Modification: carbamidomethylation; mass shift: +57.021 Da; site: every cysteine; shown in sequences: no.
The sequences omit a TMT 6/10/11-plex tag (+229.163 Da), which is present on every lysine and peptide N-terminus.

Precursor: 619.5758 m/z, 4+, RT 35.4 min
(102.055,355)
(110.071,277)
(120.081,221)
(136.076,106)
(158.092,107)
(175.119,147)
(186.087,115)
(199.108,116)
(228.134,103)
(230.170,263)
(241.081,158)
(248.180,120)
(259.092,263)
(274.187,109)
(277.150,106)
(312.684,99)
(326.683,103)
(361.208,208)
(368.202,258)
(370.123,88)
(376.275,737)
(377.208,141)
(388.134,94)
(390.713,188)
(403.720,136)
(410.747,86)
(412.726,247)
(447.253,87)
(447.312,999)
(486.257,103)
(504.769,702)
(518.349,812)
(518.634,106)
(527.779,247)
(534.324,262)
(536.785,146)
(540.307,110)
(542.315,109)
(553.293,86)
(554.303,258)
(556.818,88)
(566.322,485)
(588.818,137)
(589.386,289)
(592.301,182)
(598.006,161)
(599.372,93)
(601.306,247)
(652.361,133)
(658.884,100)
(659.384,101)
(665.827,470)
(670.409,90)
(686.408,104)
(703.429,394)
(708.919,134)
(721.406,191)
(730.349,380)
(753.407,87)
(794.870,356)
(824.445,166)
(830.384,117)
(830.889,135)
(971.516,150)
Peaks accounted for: 376.28 y1 | 447.31 y2 | 518.35 y3 | 589.39 y4 | 703.43 y5 | 553.29 b3 | 277.15 b3^2 | 652.36 b4 | 326.68 b4^2 | 753.41 b5 | 377.21 b5^2 | 824.45 b6 | 412.73 b6^2 | 971.52 b7 | 486.26 b7^2 | 536.79 b8^2 | 601.31 b9^2 | 665.83 b10^2 | 730.35 b11^2 | 794.87 b12^2 | 830.38 b13^2 | 686.41 y5-NH3 | 368.20 b5-H2O^2 | 403.72 b6-H2O^2 | 527.78 b8-H2O^2 | 592.30 b9-H2O^2 | 158.09 internal NA-CO | 186.09 internal NA | 228.13 internal IN | 241.08 internal EE-H2O | 259.09 internal EE | 370.12 internal EEE-H2O | 388.13 internal EEE | 102.06 imm(E) | 110.07 imm(H) | 120.08 imm(F) | 230.17 cleaved tag | 830.89 b13^2+i
Peptide call: GHEVTAFTEEEEAINAAAK [almost certain]
Modifications: only the fixed ones; Chemical formula: C102[13C]8H173N25[15N]2O37; Calculated mass: 2474.2695 Da; Mass error: +1.9 ppm; Matched intensity: 68%; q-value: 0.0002; Organism: Oceanidesulfovibrio marinus

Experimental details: Species of origin: Oceanidesulfovibrio marinus. Recorded for this sample: run type: fraction series; strain: CS1; material: cells. enzyme=trypsin. Spectra were recorded on Q Exactive Plus using HCD fragmentation.